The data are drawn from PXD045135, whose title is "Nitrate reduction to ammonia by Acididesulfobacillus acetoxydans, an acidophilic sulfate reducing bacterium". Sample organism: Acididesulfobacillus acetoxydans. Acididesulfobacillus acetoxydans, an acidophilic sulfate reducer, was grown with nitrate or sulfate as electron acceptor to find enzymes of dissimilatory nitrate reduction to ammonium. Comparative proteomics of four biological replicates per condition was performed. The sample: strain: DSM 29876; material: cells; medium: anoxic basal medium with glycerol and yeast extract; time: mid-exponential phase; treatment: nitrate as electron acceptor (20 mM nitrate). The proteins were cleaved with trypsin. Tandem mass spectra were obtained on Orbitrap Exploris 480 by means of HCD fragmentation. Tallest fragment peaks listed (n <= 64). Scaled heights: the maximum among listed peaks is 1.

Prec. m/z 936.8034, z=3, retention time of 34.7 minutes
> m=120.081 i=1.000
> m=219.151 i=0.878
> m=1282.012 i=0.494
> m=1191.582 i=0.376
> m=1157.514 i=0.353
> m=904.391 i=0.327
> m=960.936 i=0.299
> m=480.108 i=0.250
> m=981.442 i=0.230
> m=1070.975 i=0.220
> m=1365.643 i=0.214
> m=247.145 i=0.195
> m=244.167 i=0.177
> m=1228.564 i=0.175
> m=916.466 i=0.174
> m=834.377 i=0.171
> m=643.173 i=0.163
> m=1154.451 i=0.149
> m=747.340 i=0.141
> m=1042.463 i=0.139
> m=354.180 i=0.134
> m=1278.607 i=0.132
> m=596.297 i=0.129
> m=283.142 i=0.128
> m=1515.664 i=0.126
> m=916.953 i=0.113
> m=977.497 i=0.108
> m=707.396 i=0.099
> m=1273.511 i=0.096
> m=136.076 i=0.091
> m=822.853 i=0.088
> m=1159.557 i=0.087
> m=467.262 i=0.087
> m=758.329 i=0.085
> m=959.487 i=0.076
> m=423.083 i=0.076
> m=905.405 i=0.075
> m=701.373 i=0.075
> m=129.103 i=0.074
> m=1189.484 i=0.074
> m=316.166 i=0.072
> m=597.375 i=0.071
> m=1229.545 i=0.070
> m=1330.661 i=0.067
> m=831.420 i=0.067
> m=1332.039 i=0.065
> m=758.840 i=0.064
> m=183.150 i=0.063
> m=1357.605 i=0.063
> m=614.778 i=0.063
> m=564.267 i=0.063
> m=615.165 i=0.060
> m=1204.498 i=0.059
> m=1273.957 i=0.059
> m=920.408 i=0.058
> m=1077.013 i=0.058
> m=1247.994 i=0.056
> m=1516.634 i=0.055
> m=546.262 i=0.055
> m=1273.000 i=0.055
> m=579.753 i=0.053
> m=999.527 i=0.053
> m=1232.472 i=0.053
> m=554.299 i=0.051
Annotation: y7+ at 747.340, y8+ +S at 834.377, y9+ +F at 981.442, y11+ +PI at 1191.582, y11++ at 596.297, y12+ +S at 1278.607, y13+ +S at 1365.643, y18++ at 916.466, b5+ at 564.267, b9+ at 977.497, b13+ at 1330.661, b5-H2O+ at 546.262, b8-H2O+ at 831.420, b9-H2O+ at 959.487, QPG internal at 283.142, AQPG internal at 354.180, PGQAI internal at 467.262, PGQAIS internal at 554.299, F immonium at 120.081
Proposed peptide: LTFDSITAQPGQAISSPIFSGNTEGNR
Match confidence: very likely, 90%
Error: +5.6 ppm; Explained intensity: 36%; Bonds covered: 9 of 26; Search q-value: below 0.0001; Precursor neutral mass: 2807.388 Da